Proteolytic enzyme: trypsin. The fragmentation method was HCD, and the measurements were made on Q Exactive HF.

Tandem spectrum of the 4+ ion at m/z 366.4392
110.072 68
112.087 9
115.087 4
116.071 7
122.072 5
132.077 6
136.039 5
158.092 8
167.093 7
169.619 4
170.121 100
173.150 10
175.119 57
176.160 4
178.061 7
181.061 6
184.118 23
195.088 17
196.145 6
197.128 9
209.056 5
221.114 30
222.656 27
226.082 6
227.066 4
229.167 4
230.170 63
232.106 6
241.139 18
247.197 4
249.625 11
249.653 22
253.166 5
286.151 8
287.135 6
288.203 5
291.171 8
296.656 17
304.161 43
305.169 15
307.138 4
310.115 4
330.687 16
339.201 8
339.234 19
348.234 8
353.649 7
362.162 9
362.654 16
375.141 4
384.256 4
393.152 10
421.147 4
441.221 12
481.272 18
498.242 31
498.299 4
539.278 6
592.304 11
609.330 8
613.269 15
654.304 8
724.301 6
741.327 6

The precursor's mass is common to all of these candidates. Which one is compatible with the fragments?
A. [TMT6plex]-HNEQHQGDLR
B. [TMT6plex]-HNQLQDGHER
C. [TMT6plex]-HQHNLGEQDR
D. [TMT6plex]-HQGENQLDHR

Final answer: B, [TMT6plex]-HNQLQDGHER.

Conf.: confident
Peak identities: 110.072: imm H | 112.087: imm R-NH3 | 158.092: y1-NH3 | 167.093: int. GH-CO | 175.119: y1 | 184.118: b1++ | 195.088: int. GH | 221.114: y3++ | 230.170: whole tag | 241.139: b2++ | 249.625: y4++ | 286.151: y2-H2O | 287.135: y2-NH3 | 296.656: b3-NH3++ | 304.161: y2 | 305.169: b3++ | 307.138: y5++ | 310.115: int. DGH | 339.234: a1 | 362.162: y6-H2O++ | 362.654: y6-NH3++ | 441.221: y3 | 481.272: b2 | 498.242: y4 | 592.304: b3-NH3 | 609.330: b3 | 613.269: y5 | 724.301: y6-NH3 | 741.327: y6